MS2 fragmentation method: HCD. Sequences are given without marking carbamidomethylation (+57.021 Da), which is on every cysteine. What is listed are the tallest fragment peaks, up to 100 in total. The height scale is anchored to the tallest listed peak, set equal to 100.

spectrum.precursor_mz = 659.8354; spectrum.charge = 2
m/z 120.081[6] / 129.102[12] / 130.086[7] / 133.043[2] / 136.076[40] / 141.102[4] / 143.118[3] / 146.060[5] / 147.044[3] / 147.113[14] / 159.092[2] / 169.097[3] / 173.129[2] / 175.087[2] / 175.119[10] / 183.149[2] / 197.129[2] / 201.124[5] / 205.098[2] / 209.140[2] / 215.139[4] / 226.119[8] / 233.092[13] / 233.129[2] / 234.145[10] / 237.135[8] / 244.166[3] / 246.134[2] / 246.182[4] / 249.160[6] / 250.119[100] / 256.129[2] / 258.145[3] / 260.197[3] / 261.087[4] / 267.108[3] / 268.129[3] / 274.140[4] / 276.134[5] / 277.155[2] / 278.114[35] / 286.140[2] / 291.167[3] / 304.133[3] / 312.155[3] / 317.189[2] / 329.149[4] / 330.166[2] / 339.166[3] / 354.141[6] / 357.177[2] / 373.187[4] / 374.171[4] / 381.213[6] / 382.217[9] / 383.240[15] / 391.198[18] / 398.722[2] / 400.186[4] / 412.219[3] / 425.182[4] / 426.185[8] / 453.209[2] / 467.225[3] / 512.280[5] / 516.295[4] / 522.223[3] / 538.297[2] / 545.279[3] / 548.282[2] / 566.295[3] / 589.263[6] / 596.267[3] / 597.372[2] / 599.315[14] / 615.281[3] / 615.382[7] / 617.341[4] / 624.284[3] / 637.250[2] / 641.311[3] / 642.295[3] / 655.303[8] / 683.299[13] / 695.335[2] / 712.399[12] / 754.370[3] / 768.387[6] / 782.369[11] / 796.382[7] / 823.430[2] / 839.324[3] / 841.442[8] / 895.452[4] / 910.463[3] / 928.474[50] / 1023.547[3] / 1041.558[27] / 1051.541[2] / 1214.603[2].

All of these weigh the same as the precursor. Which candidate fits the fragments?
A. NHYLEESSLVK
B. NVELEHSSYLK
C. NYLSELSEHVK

C
Series b and y, matched ions: 3 for A, 2 for B and 11 for C.

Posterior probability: 0.99
Matched peaks: {"129.102": "y1-18", "130.086": "y1-17", "136.076": "Imm-Y", "147.113": "y1", "173.129": "int(LS-28)", "201.124": "int(LS)", "209.140": "int(HV-28)", "237.135": "int(HV)", "246.182": "y2", "249.160": "int(YL-28)", "250.119": "a2", "261.087": "b2-17", "267.108": "int(EH)", "277.155": "int(YL)", "278.114": "b2", "312.155": "int(LSE-18)", "330.166": "int(LSE)", "354.141": "int(SEH)", "373.187": "b3-18", "374.171": "b3-17", "383.240": "y3", "391.198": "b3", "412.219": "y7-18^2", "453.209": "int(SEHV)", "467.225": "int(LSEH)", "512.280": "y4", "589.263": "b5-18", "599.315": "y5", "712.399": "y6", "823.430": "y7-18", "841.442": "y7", "910.463": "y8-18", "928.474": "y8", "1023.547": "y9-18", "1041.558": "y9"}